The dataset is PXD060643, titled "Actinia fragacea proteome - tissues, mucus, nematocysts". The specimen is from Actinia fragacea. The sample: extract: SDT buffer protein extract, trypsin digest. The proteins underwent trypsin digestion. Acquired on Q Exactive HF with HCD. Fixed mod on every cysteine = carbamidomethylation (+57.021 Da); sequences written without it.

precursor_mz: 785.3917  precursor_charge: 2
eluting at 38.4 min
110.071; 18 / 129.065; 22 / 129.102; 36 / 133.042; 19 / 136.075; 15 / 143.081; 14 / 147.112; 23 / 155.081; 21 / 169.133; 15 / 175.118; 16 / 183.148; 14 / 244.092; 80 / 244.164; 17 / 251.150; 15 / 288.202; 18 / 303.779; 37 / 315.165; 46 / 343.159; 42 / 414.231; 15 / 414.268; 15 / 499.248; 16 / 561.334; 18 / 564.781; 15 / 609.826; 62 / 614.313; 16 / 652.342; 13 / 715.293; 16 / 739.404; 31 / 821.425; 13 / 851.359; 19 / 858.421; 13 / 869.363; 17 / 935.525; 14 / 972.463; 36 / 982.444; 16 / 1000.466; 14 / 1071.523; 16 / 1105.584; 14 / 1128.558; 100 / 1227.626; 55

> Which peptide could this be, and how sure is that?
GADVVGVNCHFGPIK, probability 99%

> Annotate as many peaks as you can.
110.07 → H immonium
129.07 → b(2)
129.10 → y(1)-18
133.04 → C(cam) immonium
147.11 → y(1)
155.08 → internal GP
244.09 → b(3)
315.17 → a(4)
343.16 → b(4)
414.27 → y(4)
499.25 → b(6)
561.33 → y(5)
564.78 → y(10)(2+)
614.31 → y(11)(2+)
858.42 → y(7)
972.46 → y(8)
1071.52 → y(9)
1128.56 → y(10)
1227.63 → y(11)

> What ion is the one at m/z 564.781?
m/z 564.781, ion y(10)(2+), the last 10 residues (GVNCHFGPIK), charge 2+.